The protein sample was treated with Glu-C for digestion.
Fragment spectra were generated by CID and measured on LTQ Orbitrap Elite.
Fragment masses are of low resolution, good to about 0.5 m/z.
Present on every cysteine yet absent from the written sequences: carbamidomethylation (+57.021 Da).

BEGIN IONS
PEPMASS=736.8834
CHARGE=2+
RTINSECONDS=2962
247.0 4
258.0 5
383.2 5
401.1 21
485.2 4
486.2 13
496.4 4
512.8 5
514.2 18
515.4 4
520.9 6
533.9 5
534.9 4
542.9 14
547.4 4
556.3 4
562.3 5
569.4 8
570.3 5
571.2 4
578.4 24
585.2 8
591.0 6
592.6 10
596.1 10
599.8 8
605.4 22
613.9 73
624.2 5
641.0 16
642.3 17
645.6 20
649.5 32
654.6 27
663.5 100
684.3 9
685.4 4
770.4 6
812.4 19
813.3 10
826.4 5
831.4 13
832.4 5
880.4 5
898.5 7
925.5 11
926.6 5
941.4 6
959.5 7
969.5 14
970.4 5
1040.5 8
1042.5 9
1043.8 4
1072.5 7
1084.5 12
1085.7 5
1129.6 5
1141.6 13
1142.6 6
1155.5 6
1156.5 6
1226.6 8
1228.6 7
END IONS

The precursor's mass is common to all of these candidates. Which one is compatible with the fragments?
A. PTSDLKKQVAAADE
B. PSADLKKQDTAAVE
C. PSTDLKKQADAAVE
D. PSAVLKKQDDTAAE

Answer: C
Matched b and y ions by option: 12 for A, 9 for B, 18 for C and 3 for D.

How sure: 99%
Peak assignments: 247.0 y(2), 831.4 y(8), 959.5 y(9), 1072.5 y(10), 401.1 b(4), 514.2 b(5), 642.3 b(6), 770.4 b(7), 898.5 b(8), 969.5 b(9), 1084.5 b(10), 542.9 b(10)++, 1155.5 b(11), 578.4 b(11)++, 1226.6 b(12), 613.9 b(12)++, 663.5 b(13)++, 941.4 y(9)-H2O, 383.2 b(4)-H2O, 496.4 b(5)-H2O, 624.2 b(6)-H2O, 880.4 b(8)-H2O, 486.2 a(5) or y(5)-H2O, 515.4 b(5) isotope, 832.4 y(8) isotope, 970.4 b(9) isotope, 1085.7 b(10) isotope, 1156.5 b(11) isotope